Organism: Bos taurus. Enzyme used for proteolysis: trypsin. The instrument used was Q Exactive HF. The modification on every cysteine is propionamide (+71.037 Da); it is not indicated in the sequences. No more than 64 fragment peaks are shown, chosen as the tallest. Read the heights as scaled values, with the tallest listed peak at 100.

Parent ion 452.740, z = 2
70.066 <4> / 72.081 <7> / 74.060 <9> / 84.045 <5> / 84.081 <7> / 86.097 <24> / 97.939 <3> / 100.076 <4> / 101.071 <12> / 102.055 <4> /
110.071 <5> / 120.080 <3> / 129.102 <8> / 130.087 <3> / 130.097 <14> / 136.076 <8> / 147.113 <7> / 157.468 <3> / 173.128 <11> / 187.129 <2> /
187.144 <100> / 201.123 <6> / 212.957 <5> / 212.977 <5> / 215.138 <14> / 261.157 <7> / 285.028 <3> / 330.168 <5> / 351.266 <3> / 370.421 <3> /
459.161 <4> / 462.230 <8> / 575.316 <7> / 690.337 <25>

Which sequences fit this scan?
TIDLSNNK
How sure: almost certain

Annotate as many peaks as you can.
74.06 is a1, 84.08 is imm. K-NH3, 86.10 is imm. L/I, 129.10 is y1-H2O, 130.09 is y1-NH3, 147.11 is y1, 173.13 is int(LS-CO), 187.14 is a2, 201.12 is int(LS), 215.14 is b2, 261.16 is y2, 330.17 is b3, 462.23 is y4, 575.32 is y5, 690.34 is y6